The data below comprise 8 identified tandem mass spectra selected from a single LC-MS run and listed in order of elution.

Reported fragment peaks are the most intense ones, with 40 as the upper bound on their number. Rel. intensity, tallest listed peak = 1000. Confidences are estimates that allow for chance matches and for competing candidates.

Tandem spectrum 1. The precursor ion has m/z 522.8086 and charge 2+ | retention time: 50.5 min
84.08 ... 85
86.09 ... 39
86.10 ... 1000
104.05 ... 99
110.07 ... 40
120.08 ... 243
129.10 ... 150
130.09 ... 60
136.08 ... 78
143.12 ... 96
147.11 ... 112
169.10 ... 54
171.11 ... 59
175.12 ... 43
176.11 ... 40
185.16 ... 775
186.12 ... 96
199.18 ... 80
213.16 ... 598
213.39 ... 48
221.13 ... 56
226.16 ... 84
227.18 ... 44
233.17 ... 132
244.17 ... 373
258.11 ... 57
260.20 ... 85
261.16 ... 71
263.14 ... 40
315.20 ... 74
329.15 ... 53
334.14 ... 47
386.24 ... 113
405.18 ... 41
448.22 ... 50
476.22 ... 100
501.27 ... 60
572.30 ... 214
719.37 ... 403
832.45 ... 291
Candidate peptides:
1. VLIFADAAPK, 99%
Mods: none | Mass error: +1.1 ppm | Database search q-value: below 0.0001
Annotation:
84.08 ... 85 (imm. K-NH3)
86.09 ... 39 (?)
86.10 ... 1000 (imm. L/I)
104.05 ... 99 (?)
110.07 ... 40 (?)
120.08 ... 243 (imm. F)
129.10 ... 150 (y1-H2O)
130.09 ... 60 (y1-NH3)
136.08 ... 78 (?)
143.12 ... 96 (?)
147.11 ... 112 (y1)
169.10 ... 54 (int AP)
171.11 ... 59 (?)
175.12 ... 43 (?)
176.11 ... 40 (?)
185.16 ... 775 (a2)
186.12 ... 96 (?)
199.18 ... 80 (int LI-CO)
213.16 ... 598 (b2)
213.39 ... 48 (?)
221.13 ... 56 (?)
226.16 ... 84 (y2-H2O)
227.18 ... 44 (int LI)
233.17 ... 132 (int IF-CO)
244.17 ... 373 (y2)
258.11 ... 57 (int ADA)
260.20 ... 85 (?)
261.16 ... 71 (int IF)
263.14 ... 40 (?)
315.20 ... 74 (y3)
329.15 ... 53 (int ADAA)
334.14 ... 47 (int FAD)
386.24 ... 113 (y4)
405.18 ... 41 (int FADA)
448.22 ... 50 (?)
476.22 ... 100 (?)
501.27 ... 60 (y5)
572.30 ... 214 (y6)
719.37 ... 403 (y7)
832.45 ... 291 (y8)

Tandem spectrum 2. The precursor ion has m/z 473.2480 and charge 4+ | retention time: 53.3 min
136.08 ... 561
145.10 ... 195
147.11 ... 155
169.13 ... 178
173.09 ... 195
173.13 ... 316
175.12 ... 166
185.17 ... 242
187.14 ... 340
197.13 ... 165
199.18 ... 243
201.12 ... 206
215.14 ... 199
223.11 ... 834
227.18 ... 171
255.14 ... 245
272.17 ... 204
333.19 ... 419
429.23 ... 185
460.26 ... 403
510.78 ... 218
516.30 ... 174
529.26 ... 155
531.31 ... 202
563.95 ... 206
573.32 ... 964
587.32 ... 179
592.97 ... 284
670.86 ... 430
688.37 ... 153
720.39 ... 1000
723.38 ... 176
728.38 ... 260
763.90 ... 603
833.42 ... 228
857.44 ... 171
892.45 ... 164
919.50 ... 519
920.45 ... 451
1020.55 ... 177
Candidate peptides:
1. LSYADDRVIHFGMIPR, 99%
Mods: none | Mass error: +0.6 ppm | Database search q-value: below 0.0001
Annotation:
136.08 ... 561 (imm. Y)
145.10 ... 195 (?)
147.11 ... 155 (?)
169.13 ... 178 (?)
173.09 ... 195 (?)
173.13 ... 316 (a2)
175.12 ... 166 (y1)
185.17 ... 242 (?)
187.14 ... 340 (?)
197.13 ... 165 (?)
199.18 ... 243 (?)
201.12 ... 206 (b2)
215.14 ... 199 (?)
223.11 ... 834 (?)
227.18 ... 171 (?)
255.14 ... 245 (y2-NH3)
272.17 ... 204 (y2)
333.19 ... 419 (?)
429.23 ... 185 (y7(2+))
460.26 ... 403 (?)
510.78 ... 218 (?)
516.30 ... 174 (y4)
529.26 ... 155 (?)
531.31 ... 202 (?)
563.95 ... 206 (y14(3+))
573.32 ... 964 (y5)
587.32 ... 179 (?)
592.97 ... 284 (y15(3+))
670.86 ... 430 (y11(2+))
688.37 ... 153 (?)
720.39 ... 1000 (y6)
723.38 ... 176 (?)
728.38 ... 260 (y12(2+))
763.90 ... 603 (y13(2+))
833.42 ... 228 (?)
857.44 ... 171 (y7)
892.45 ... 164 (a8)
919.50 ... 519 (?)
920.45 ... 451 (b8)
1020.55 ... 177 (?)

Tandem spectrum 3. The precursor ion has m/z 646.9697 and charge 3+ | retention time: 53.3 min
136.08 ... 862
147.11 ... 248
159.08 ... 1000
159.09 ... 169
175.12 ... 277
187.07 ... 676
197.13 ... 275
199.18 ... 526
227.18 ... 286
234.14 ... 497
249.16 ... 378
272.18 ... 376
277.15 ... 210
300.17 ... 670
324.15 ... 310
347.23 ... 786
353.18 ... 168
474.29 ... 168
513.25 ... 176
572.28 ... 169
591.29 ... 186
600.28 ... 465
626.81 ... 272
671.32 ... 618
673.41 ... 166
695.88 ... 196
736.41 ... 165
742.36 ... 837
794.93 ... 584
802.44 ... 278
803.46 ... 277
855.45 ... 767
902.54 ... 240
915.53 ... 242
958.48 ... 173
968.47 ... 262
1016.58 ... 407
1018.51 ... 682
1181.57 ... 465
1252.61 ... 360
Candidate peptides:
1. DAEGNSLAYYLAASHNSR, 99%
Mods: none | Mass error: +0.3 ppm | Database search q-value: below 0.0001
Annotation:
136.08 ... 862 (imm. Y)
147.11 ... 248 (?)
159.08 ... 1000 (a2)
159.09 ... 169 (?)
175.12 ... 277 (y1)
187.07 ... 676 (b2)
197.13 ... 275 (?)
199.18 ... 526 (?)
227.18 ... 286 (?)
234.14 ... 497 (?)
249.16 ... 378 (int YL-CO)
272.18 ... 376 (?)
277.15 ... 210 (int YL)
300.17 ... 670 (?)
324.15 ... 310 (?)
347.23 ... 786 (?)
353.18 ... 168 (?)
474.29 ... 168 (?)
513.25 ... 176 (y4)
572.28 ... 169 (?)
591.29 ... 186 (y10(2+))
600.28 ... 465 (y5)
626.81 ... 272 (y11(2+))
671.32 ... 618 (y6)
673.41 ... 166 (?)
695.88 ... 196 (?)
736.41 ... 165 (?)
742.36 ... 837 (y7)
794.93 ... 584 (?)
802.44 ... 278 (?)
803.46 ... 277 (?)
855.45 ... 767 (y8)
902.54 ... 240 (?)
915.53 ... 242 (?)
958.48 ... 173 (?)
968.47 ... 262 (?)
1016.58 ... 407 (?)
1018.51 ... 682 (y9)
1181.57 ... 465 (y10)
1252.61 ... 360 (y11)

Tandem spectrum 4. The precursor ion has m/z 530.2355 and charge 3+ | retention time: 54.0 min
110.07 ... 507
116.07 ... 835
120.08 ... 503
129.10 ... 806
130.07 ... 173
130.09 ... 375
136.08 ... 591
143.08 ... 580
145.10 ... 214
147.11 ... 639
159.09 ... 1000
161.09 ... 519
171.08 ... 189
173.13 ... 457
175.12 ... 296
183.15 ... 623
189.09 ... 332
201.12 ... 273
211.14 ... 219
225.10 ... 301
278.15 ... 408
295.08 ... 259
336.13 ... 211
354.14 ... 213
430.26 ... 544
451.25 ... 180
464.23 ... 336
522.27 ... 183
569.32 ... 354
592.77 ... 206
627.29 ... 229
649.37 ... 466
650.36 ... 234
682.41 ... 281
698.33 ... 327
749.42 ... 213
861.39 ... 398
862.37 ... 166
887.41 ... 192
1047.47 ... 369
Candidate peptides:
1. STESHWYAYWMK, 99%
Mods: none | Mass error: +1.9 ppm | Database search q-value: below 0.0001
Annotation:
110.07 ... 507 (imm. H)
116.07 ... 835 (?)
120.08 ... 503 (?)
129.10 ... 806 (y1-H2O)
130.07 ... 173 (?)
130.09 ... 375 (y1-NH3)
136.08 ... 591 (imm. Y)
143.08 ... 580 (?)
145.10 ... 214 (?)
147.11 ... 639 (y1)
159.09 ... 1000 (imm. W)
161.09 ... 519 (a2)
171.08 ... 189 (b2-H2O)
173.13 ... 457 (?)
175.12 ... 296 (?)
183.15 ... 623 (?)
189.09 ... 332 (b2)
201.12 ... 273 (?)
211.14 ... 219 (?)
225.10 ... 301 (int SH)
278.15 ... 408 (y2)
295.08 ... 259 (?)
336.13 ... 211 (int ESH-H2O)
354.14 ... 213 (int ESH)
430.26 ... 544 (?)
451.25 ... 180 (?)
464.23 ... 336 (y3)
522.27 ... 183 (?)
569.32 ... 354 (?)
592.77 ... 206 (y8(2+))
627.29 ... 229 (y4)
649.37 ... 466 (?)
650.36 ... 234 (?)
682.41 ... 281 (?)
698.33 ... 327 (y5)
749.42 ... 213 (?)
861.39 ... 398 (y6)
862.37 ... 166 (?)
887.41 ... 192 (?)
1047.47 ... 369 (y7)

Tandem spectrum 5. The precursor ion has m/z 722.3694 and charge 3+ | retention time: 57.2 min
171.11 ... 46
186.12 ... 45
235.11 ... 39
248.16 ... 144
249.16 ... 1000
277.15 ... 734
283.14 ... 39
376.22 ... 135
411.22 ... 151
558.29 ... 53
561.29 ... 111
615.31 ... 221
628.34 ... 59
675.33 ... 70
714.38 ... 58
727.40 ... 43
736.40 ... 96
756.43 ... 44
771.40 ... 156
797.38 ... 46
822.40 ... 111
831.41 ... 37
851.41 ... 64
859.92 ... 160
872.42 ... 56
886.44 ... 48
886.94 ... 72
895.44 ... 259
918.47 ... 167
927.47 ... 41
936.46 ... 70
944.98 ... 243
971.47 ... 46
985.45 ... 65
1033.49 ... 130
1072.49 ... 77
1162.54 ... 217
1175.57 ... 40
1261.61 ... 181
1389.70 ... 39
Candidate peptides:
1. YLVAGTGNKVEDFGVGFYTK, 99%
Mods: none | Mass error: +1.1 ppm | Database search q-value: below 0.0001
Annotation:
171.11 ... 46 (int VA)
186.12 ... 45 (?)
235.11 ... 39 (?)
248.16 ... 144 (y2)
249.16 ... 1000 (a2)
277.15 ... 734 (b2)
283.14 ... 39 (?)
376.22 ... 135 (b3)
411.22 ... 151 (y3)
558.29 ... 53 (y4)
561.29 ... 111 (?)
615.31 ... 221 (y5)
628.34 ... 59 (?)
675.33 ... 70 (?)
714.38 ... 58 (y6)
727.40 ... 43 (?)
736.40 ... 96 (?)
756.43 ... 44 (?)
771.40 ... 156 (y7)
797.38 ... 46 (?)
822.40 ... 111 (?)
831.41 ... 37 (y15(2+))
851.41 ... 64 (y16-NH3(2+))
859.92 ... 160 (y16(2+))
872.42 ... 56 (?)
886.44 ... 48 (y17-H2O(2+))
886.94 ... 72 (y17-H2O(2+) 13C)
895.44 ... 259 (y17(2+))
918.47 ... 167 (y8)
927.47 ... 41 (?)
936.46 ... 70 (y18-NH3(2+))
944.98 ... 243 (y18(2+))
971.47 ... 46 (?)
985.45 ... 65 (?)
1033.49 ... 130 (y9)
1072.49 ... 77 (?)
1162.54 ... 217 (y10)
1175.57 ... 40 (?)
1261.61 ... 181 (y11)
1389.70 ... 39 (y12)

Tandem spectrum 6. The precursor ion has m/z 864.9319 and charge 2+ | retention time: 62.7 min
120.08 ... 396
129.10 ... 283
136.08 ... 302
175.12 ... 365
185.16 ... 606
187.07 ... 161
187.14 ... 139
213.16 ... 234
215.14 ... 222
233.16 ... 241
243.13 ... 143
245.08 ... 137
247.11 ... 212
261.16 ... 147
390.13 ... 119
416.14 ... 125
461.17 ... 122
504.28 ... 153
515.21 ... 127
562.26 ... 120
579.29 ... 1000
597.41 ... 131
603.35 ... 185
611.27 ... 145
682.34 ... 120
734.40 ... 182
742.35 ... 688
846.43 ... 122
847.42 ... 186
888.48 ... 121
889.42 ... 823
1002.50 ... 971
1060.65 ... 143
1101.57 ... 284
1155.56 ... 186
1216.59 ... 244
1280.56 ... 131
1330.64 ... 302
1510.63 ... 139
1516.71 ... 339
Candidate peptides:
1. LVGENDVLFYPGSYR, 99%
Mods: none | Mass error: -1.5 ppm | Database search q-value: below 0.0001
Annotation:
120.08 ... 396 (imm. F)
129.10 ... 283 (?)
136.08 ... 302 (imm. Y)
175.12 ... 365 (y1)
185.16 ... 606 (a2)
187.07 ... 161 (int GE)
187.14 ... 139 (?)
213.16 ... 234 (b2)
215.14 ... 222 (?)
233.16 ... 241 (int LF-CO)
243.13 ... 143 (?)
245.08 ... 137 (?)
247.11 ... 212 (?)
261.16 ... 147 (int LF)
390.13 ... 119 (?)
416.14 ... 125 (int GEND)
461.17 ... 122 (?)
504.28 ... 153 (?)
515.21 ... 127 (?)
562.26 ... 120 (y5-NH3)
579.29 ... 1000 (y5)
597.41 ... 131 (?)
603.35 ... 185 (?)
611.27 ... 145 (b6-NH3)
682.34 ... 120 (?)
734.40 ... 182 (?)
742.35 ... 688 (y6)
846.43 ... 122 (?)
847.42 ... 186 (?)
888.48 ... 121 (?)
889.42 ... 823 (y7)
1002.50 ... 971 (y8)
1060.65 ... 143 (?)
1101.57 ... 284 (y9)
1155.56 ... 186 (?)
1216.59 ... 244 (y10)
1280.56 ... 131 (?)
1330.64 ... 302 (y11)
1510.63 ... 139 (?)
1516.71 ... 339 (y13)

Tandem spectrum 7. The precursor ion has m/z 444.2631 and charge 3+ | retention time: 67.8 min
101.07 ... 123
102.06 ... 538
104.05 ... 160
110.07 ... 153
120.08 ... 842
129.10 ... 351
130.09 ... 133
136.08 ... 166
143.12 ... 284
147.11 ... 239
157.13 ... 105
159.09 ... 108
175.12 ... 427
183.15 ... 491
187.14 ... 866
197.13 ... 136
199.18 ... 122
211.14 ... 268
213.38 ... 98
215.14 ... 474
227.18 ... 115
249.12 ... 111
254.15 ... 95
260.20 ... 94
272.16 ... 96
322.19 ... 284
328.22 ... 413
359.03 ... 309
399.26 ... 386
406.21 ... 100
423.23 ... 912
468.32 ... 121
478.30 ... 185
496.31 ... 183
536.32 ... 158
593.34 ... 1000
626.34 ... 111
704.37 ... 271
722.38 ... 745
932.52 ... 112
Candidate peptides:
1. TILAPIEGITFR, 99%
Mods: none | Mass error: +1.4 ppm | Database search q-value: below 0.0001
Annotation:
101.07 ... 123 (?)
102.06 ... 538 (imm. E)
104.05 ... 160 (?)
110.07 ... 153 (?)
120.08 ... 842 (imm. F)
129.10 ... 351 (?)
130.09 ... 133 (?)
136.08 ... 166 (?)
143.12 ... 284 (?)
147.11 ... 239 (?)
157.13 ... 105 (?)
159.09 ... 108 (?)
175.12 ... 427 (y1)
183.15 ... 491 (int PI-CO)
187.14 ... 866 (a2)
197.13 ... 136 (b2-H2O)
199.18 ... 122 (int IL-CO)
211.14 ... 268 (int PI)
213.38 ... 98 (?)
215.14 ... 474 (b2)
227.18 ... 115 (int IL)
249.12 ... 111 (int TF)
254.15 ... 95 (int GIT-H2O)
260.20 ... 94 (?)
272.16 ... 96 (int GIT)
322.19 ... 284 (y2)
328.22 ... 413 (b3)
359.03 ... 309 (?)
399.26 ... 386 (b4)
406.21 ... 100 (y3-NH3)
423.23 ... 912 (y3)
468.32 ... 121 (a5)
478.30 ... 185 (b5-H2O)
496.31 ... 183 (b5)
536.32 ... 158 (y4)
593.34 ... 1000 (y5)
626.34 ... 111 (?)
704.37 ... 271 (y6-H2O)
722.38 ... 745 (y6)
932.52 ... 112 (y8)

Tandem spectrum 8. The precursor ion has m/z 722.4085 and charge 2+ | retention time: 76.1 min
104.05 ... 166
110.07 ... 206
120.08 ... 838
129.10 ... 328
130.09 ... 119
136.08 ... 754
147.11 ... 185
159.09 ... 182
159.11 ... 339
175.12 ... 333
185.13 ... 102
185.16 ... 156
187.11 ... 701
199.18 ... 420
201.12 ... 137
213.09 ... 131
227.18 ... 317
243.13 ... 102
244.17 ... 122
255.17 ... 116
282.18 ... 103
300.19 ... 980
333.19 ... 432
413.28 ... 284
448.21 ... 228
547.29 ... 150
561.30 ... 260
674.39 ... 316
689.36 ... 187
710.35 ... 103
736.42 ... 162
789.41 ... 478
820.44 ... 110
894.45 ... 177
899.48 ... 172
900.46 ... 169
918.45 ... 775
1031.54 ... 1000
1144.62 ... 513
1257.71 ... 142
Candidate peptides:
1. SVIILEDIIDTGR, 99%
Mods: none | Mass error: +3.0 ppm | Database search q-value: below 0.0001
Annotation:
104.05 ... 166 (?)
110.07 ... 206 (?)
120.08 ... 838 (?)
129.10 ... 328 (?)
130.09 ... 119 (?)
136.08 ... 754 (?)
147.11 ... 185 (?)
159.09 ... 182 (?)
159.11 ... 339 (a2)
175.12 ... 333 (y1)
185.13 ... 102 (?)
185.16 ... 156 (?)
187.11 ... 701 (b2)
199.18 ... 420 (int II-CO)
201.12 ... 137 (?)
213.09 ... 131 (?)
227.18 ... 317 (int II)
243.13 ... 102 (int LE)
244.17 ... 122 (?)
255.17 ... 116 (?)
282.18 ... 103 (b3-H2O)
300.19 ... 980 (b3)
333.19 ... 432 (y3)
413.28 ... 284 (b4)
448.21 ... 228 (y4)
547.29 ... 150 (?)
561.30 ... 260 (y5)
674.39 ... 316 (y6)
689.36 ... 187 (?)
710.35 ... 103 (?)
736.42 ... 162 (?)
789.41 ... 478 (y7)
820.44 ... 110 (?)
894.45 ... 177 (?)
899.48 ... 172 (?)
900.46 ... 169 (?)
918.45 ... 775 (y8)
1031.54 ... 1000 (y9)
1144.62 ... 513 (y10)
1257.71 ... 142 (y11)

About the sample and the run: Species: Maribacter sp. MAR_2009_72. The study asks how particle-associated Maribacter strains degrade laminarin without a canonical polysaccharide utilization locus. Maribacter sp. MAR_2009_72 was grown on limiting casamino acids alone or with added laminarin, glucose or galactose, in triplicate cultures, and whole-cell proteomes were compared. Recorded for this sample: strain: MAR_2009_72 (DSM 29384); material: cells; medium: HaHa_100V with 0.3 g/L casamino acids; treatment: galactose; dose: 2 g/L; time: harvest at OD600 0.25. The peptides come from proteins digested with trypsin. Instrument: Q Exactive HF (fragmentation by HCD).